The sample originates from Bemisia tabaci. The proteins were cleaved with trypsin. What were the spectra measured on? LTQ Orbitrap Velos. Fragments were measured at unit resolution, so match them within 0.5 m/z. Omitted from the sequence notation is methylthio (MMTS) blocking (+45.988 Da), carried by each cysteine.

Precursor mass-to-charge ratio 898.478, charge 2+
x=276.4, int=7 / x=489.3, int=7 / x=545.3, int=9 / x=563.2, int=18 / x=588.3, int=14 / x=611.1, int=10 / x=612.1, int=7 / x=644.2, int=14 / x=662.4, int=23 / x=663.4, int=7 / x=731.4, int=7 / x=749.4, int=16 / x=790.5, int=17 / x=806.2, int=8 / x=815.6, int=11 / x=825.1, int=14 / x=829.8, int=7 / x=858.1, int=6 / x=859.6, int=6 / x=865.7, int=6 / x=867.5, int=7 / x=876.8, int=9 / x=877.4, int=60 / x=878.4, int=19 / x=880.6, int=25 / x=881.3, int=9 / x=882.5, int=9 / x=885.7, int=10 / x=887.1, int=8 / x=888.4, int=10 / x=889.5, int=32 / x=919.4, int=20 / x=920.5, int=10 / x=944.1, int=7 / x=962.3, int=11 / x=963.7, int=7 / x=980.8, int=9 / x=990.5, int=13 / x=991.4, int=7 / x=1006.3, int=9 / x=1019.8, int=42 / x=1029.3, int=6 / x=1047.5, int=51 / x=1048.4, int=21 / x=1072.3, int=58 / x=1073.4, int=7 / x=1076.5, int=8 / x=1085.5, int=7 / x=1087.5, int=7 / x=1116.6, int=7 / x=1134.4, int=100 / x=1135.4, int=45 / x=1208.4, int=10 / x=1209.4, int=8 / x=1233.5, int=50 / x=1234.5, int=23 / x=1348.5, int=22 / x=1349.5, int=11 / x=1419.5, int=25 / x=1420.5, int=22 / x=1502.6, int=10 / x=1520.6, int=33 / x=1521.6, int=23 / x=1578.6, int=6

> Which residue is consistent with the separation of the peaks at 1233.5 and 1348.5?
A gap of 115.0 fits aspartate (D), residue mass 115.0.

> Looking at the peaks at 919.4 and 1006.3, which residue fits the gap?
Spacing 86.9 -> serine (S), residue mass 87.0.

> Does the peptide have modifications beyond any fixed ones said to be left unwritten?
No reportable modification.

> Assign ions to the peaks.
y5	489.3
y6	588.3
y8	790.5
y9	877.4
y10	990.5
y11	1047.5
y12	1134.4
y13	1233.5
y14	1348.5
y15	1419.5
y16	1520.6
y17++	825.1
b5	563.2
b6	662.4
b7	749.4
b8	806.2
b9	919.4
b10	1006.3
b12	1208.4
b16	1578.6
y9-H2O	859.6
y11-H2O	1029.3
y12-H2O	1116.6
y16-H2O	1502.6
b5-H2O	545.3
b6-H2O	644.2
b7-H2O	731.4
b11-NH3	1076.5
p-H2O++	889.5
b6 iso1	663.4
y9 iso1	878.4
b9 iso1	920.5
y10 iso1	991.4
y11 iso1	1048.4
y12 iso1	1135.4
b12 iso1	1209.4
y13 iso1	1234.5
y14 iso1	1349.5
y16 iso1	1521.6

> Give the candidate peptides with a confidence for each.
#1 FKTADVSGLSSDVLSAAK 99%